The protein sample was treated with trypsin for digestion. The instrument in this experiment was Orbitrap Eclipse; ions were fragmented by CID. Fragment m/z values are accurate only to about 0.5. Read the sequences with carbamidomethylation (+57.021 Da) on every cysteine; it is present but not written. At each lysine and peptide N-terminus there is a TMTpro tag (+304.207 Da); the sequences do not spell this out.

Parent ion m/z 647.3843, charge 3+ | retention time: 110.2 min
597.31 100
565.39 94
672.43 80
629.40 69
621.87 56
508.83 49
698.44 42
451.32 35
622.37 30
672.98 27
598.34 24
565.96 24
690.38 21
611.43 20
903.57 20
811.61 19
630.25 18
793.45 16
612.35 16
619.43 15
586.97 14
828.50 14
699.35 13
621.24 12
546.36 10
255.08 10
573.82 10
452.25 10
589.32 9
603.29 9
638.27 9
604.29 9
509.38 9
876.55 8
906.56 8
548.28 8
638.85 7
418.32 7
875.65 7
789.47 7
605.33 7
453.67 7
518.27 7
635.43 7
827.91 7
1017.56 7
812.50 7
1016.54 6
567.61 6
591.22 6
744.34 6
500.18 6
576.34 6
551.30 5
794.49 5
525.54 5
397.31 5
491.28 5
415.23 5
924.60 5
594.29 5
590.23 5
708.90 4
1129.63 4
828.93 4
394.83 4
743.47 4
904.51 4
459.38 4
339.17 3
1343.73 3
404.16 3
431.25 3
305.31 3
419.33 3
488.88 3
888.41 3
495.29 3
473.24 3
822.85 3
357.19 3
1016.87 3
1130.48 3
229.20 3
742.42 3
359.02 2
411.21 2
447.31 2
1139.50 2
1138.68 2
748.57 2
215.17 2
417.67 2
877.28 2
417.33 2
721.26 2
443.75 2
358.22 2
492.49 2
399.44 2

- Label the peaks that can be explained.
  597.31: y5; 698.44: y6; 811.61: y7; 924.60: y8; 576.34: b3; 903.57: b6; 1016.54: b7; 508.83: b7^2+; 1129.63: b8; 565.39: b8^2+; 621.87: b9^2+; 1343.73: b10; 672.43: b10^2+; 906.56: y8-H2O; 548.28: a3; 598.34: y5 M+1; 699.35: y6 M+1; 812.50: y7 M+1; 904.51: b6 M+1; 1130.48: b8 M+1

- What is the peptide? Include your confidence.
  1) VGDLVDILLTPPVER, probability 0.99